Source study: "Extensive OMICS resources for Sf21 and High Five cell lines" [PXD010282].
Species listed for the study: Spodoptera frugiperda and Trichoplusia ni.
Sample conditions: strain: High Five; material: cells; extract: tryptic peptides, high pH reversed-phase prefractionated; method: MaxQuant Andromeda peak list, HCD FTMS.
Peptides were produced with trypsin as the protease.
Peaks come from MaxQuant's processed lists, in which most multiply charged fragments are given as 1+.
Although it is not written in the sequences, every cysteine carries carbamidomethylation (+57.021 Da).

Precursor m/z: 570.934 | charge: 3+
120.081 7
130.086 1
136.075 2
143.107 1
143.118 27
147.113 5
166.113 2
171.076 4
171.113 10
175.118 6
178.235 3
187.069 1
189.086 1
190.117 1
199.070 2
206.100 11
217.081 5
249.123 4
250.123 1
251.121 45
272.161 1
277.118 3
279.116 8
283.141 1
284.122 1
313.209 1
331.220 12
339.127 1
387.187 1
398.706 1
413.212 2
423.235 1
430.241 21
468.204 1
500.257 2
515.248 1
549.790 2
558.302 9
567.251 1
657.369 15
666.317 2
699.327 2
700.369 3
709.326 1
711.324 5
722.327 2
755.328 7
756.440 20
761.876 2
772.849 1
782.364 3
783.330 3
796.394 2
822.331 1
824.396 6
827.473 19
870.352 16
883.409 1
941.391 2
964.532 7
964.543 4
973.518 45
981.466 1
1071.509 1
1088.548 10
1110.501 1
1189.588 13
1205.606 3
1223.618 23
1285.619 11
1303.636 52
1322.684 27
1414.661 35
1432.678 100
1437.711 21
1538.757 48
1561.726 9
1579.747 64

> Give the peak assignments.
175.118 = y(1); 331.220 = y(2); 166.113 = y(2)++; 423.235 = y(7)++; 973.518 = y(9); 1088.548 = y(10); 1189.588 = y(11); 1303.636 = y(12); 1432.678 = y(13); 1579.747 = y(14); 279.116 = b(2); 313.209 = y(2)-H2O; 500.257 = y(4)-NH3; 700.369 = y(6)-NH3; 1071.509 = y(10)-NH3; 1285.619 = y(12)-H2O; 1414.661 = y(13)-H2O; 1561.726 = y(14)-H2O; 251.121 = a(2); 187.069 = AD internal; 189.086 = TD-CO internal; 199.070 = TD-H2O internal; 217.081 = TD internal; 249.123 = FE-CO internal; 272.161 = SIA internal; 277.118 = FE internal; 387.187 = SIAD internal; 120.081 = imm(F)

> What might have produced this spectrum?
MFENTDGAQSIADRR
Certainty: 0.99

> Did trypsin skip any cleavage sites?
Total missed: 1 (after R14).

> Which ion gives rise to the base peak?
What appears at m/z 1432.678 is y(13), namely the last 13 residues (ENTDGAQSIADRR), charge 1+.